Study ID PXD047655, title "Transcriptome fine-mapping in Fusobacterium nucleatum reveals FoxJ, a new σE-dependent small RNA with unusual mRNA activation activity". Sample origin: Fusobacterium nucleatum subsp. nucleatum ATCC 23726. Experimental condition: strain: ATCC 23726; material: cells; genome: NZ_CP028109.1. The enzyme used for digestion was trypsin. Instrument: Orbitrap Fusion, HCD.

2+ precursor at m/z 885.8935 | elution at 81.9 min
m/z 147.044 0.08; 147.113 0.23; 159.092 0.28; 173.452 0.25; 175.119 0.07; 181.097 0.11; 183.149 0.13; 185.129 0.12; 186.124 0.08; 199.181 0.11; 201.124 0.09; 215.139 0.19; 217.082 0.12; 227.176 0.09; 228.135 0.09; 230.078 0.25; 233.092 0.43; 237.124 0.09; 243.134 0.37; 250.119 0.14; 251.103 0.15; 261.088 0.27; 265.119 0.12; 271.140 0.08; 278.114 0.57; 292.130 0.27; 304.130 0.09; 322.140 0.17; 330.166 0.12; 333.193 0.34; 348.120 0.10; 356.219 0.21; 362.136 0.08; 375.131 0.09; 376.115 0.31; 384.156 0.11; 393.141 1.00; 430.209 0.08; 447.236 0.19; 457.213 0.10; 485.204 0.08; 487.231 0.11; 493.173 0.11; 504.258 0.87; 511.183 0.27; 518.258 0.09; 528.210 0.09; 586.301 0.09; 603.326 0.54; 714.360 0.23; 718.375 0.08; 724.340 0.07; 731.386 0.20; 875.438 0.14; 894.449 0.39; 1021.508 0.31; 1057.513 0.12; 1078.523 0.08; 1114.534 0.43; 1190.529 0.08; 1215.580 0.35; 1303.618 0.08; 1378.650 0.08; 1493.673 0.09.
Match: YNDYTGYYQVGNWK (0.99)
Modified residues: none
Precursor error: +2.2 ppm
Matched intensity: 66%
Bond coverage: 12 of 13
Source protein: Penicillin-binding protein 2 (mrdA, D5RD59)
Taxon: Fusobacterium nucleatum
Stretches of unproven order: Y1-N2
Interpreted peaks: 147.113 -> y1, 159.092 -> imm W, 228.135 -> int. QV, 230.078 -> int. ND, 237.124 -> int. YT-28, 250.119 -> a2, 261.088 -> b2-17, 265.119 -> int. YT, 271.140 -> int. VGN, 278.114 -> b2, 292.130 -> int. YQ, 304.130 -> int. YTG-18, 322.140 -> int. YTG, 333.193 -> y2, 375.131 -> b3-18, 376.115 -> b3-17, 384.156 -> int. GYY, 393.141 -> b3, 430.209 -> y3-17, 447.236 -> y3, 485.204 -> int. YTGY, 487.231 -> y4-17, 504.258 -> y4, 586.301 -> y5-17, 603.326 -> y5, 714.360 -> y6-17, 731.386 -> y6, 894.449 -> y7, 1057.513 -> y8, 1114.534 -> y9, 1215.580 -> y10, 1378.650 -> y11, 1493.673 -> y12